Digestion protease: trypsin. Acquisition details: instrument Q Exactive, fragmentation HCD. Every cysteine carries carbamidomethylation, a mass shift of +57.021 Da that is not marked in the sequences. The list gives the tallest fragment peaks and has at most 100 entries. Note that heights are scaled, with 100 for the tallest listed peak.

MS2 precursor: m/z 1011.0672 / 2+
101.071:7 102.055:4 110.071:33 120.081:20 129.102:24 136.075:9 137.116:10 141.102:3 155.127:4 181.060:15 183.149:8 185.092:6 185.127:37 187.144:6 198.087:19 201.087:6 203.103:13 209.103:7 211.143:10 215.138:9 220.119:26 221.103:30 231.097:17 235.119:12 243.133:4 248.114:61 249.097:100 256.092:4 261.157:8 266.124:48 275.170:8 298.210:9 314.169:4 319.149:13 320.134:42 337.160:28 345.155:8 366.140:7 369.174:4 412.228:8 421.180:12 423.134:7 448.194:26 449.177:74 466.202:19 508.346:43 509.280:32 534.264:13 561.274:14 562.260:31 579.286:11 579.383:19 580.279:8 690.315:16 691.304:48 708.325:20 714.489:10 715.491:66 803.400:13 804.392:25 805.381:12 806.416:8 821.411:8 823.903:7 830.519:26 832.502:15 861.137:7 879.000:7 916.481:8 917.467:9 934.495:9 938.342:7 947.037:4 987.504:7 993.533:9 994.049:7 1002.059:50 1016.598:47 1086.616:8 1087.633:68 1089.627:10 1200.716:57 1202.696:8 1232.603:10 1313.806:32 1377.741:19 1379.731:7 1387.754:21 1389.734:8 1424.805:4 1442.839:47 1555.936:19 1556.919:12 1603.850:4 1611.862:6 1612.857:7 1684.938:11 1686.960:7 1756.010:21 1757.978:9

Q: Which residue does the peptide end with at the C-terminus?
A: Arginine [R].

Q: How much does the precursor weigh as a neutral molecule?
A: Applying (m/z − 1.00728) × 2 yields 2020.120 Da.

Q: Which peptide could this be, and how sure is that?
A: QHAEIEILAWDK(+8)APILR(+10) [0.99]

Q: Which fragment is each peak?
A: 101.071 = a1, 102.055 = E immonium, 110.071 = H immonium, 183.149 = int PI-28, 185.127 = y1, 201.087 = int AE, 209.103 = int HA, 211.143 = int PI, 215.138 = int EI-28, 243.133 = int EI, 248.114 = b2-18, 249.097 = b2-17, 266.124 = b2, 298.210 = y2, 314.169 = int AEI, 319.149 = b3-18, 320.134 = b3-17, 337.160 = b3, 448.194 = b4-18, 449.177 = b4-17, 466.202 = b4, 508.346 = y4, 561.274 = b5-18, 562.260 = b5-17, 579.286 = b5, 579.383 = y5, 690.315 = b6-18, 691.304 = b6-17, 708.325 = b6, 715.491 = y6, 803.400 = b7-18, 804.392 = b7-17, 821.411 = b7, 830.519 = y7, 916.481 = b8-18, 917.467 = b8-17, 934.495 = b8, 947.037 = y16(2+), 1002.059 = prec-18(2+), 1016.598 = y8, 1087.633 = y9, 1200.716 = y10, 1313.806 = y11, 1442.839 = y12, 1555.936 = y13, 1756.010 = y15

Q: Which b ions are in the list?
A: b2, b3, b4, b5, b6, b7 and b8.